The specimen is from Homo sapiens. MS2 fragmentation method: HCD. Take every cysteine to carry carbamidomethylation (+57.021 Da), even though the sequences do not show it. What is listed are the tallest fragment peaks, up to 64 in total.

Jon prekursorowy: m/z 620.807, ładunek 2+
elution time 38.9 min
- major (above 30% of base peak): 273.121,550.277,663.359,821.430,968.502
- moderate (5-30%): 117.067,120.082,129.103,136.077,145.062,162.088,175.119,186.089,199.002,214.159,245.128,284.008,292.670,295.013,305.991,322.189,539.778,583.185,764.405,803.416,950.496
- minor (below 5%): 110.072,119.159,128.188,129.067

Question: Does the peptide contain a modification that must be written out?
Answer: Negative.

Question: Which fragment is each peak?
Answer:
a2: 117.07
F immonium: 120.08
b2: 145.06
y1: 175.12
int. GQ: 186.09
a3: 245.13
b3: 273.12
y2: 322.19
y9-H2O++: 539.78
y4: 550.28
y5: 663.36
y6: 764.41
y7-H2O: 803.42
y7: 821.43
y8-H2O: 950.50
y8: 968.50

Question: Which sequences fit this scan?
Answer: SGQFGTINNFR (confident, 99%)